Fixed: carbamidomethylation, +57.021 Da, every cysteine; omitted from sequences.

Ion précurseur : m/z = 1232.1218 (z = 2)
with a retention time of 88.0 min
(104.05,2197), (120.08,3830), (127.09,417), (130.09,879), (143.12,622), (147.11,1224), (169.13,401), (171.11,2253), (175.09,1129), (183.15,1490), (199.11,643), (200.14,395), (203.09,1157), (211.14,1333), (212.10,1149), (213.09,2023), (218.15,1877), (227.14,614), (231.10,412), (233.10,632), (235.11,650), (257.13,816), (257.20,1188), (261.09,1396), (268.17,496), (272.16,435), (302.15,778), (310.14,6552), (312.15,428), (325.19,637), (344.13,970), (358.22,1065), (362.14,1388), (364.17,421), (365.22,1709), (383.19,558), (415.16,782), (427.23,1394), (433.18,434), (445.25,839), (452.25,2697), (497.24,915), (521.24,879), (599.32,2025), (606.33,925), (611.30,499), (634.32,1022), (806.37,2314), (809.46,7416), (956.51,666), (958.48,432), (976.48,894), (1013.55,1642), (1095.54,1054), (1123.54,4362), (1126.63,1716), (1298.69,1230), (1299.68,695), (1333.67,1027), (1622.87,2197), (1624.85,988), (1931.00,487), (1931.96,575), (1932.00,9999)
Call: VAMETPPDPNLGDLGFPLFSFAK 0.99
Modified residues: none | Intensity explained: 76% | Bond coverage: 13 of 22 | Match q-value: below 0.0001 | Order taken from the database: V1-A2, E4-T5, P6-D8, P9-L11, G12-D13, G15-F16, P17-L18
Peaks accounted for: 104.05 -> imm M; 120.08 -> imm F; 130.09 -> y(1)-NH3; 143.12 -> a(2); 147.11 -> y(1); 171.11 -> b(2); 175.09 -> AM-CO internal; 183.15 -> PL-CO internal; 199.11 -> TP internal; 200.14 -> y(2)-H2O; 203.09 -> AM internal; 211.14 -> PL internal; 212.10 -> PN internal; 213.09 -> PD internal; 218.15 -> y(2); 231.10 -> ET internal; 233.10 -> ME-CO internal; 235.11 -> FS internal; 261.09 -> ME internal; 302.15 -> b(3); 310.14 -> PPD internal; 325.19 -> PNL internal; 344.13 -> MET-H2O internal; 358.22 -> FPL internal; 362.14 -> MET internal; 365.22 -> y(3); 433.18 -> AMET internal; 445.25 -> PLFS internal; 452.25 -> y(4); 497.24 -> PNLGD internal; 521.24 -> PPDPN internal; 599.32 -> y(5); 634.32 -> PPDPNL internal; 809.46 -> y(7); 1013.55 -> y(9); 1126.63 -> y(10); 1298.69 -> y(12); 1622.87 -> y(15); 1932.00 -> y(18)

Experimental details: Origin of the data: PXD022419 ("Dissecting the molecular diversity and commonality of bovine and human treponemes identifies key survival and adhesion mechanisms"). Conditions of this sample: material: cell pellet. Proteins were subjected to digestion with trypsin. Data acquired on Q Exactive.